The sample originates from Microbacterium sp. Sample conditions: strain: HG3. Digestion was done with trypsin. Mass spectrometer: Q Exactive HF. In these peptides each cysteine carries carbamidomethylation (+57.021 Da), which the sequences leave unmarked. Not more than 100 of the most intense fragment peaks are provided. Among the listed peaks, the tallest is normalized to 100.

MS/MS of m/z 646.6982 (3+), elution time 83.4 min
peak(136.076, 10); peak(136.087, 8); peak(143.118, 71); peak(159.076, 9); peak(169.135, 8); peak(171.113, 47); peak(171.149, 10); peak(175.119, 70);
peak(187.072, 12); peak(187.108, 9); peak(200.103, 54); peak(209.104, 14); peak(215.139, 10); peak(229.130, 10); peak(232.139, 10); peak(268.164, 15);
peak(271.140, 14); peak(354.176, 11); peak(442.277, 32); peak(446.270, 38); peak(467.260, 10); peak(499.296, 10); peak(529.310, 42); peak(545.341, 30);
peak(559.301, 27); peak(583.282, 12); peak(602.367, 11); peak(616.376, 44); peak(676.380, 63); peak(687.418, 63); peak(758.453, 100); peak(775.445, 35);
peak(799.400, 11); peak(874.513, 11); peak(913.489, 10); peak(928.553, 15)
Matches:
  AQATIIGSGPNGLAAAVSLAR (highly likely, 90%)
Theoretical neutral mass: 1937.0694 Da; Error: +1.7 ppm; Cleavages seen: 9 of 20; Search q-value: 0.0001; Observed mass: 1937.073 Da
Identified fragments:
175.119  y1
446.270  y4
545.341  y5
616.376  y6
687.418  y7
758.453  y8
928.553  y10
200.103  b2
271.140  b3
229.130  y2-NH3
775.445  y17-NH3 2+
354.176  b4-H2O
467.260  b5-H2O
143.118  internal IG-CO
171.113  internal IG
187.108  internal VS
215.139  internal TI